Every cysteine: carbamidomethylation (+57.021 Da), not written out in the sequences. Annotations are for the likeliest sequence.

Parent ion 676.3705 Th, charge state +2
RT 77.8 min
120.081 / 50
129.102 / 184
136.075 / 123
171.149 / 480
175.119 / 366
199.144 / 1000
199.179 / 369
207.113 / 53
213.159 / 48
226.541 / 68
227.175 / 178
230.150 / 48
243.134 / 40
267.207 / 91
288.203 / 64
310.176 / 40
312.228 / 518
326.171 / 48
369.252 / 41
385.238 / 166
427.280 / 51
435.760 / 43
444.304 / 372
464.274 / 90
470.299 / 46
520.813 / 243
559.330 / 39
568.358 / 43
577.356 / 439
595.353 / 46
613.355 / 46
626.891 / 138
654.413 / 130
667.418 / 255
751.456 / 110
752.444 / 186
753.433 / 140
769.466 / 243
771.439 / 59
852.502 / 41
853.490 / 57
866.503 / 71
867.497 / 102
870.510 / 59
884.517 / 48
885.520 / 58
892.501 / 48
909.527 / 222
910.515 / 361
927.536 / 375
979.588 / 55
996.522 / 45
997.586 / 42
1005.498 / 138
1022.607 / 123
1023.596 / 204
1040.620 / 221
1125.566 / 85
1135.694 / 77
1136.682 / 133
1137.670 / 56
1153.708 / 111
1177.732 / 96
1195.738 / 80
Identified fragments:
ion	m/z
y2	310.176
y8	996.522
y9	1125.566
b2	227.175
a2	199.179
imm(Y)	136.075
Candidates: {"LLEETLELTKY": "50%", "another sequence or form": "50%"}
Observed mass: 1350.726 Da

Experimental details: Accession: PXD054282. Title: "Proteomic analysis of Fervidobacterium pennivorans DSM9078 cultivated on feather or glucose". The origin of the sample is Fervidobacterium pennivorans DSM 9078. Sample conditions: strain: DSM 9078; genome: CP003260. The protein sample was treated with trypsin for digestion. For these measurements the instrument was Orbitrap Exploris 480.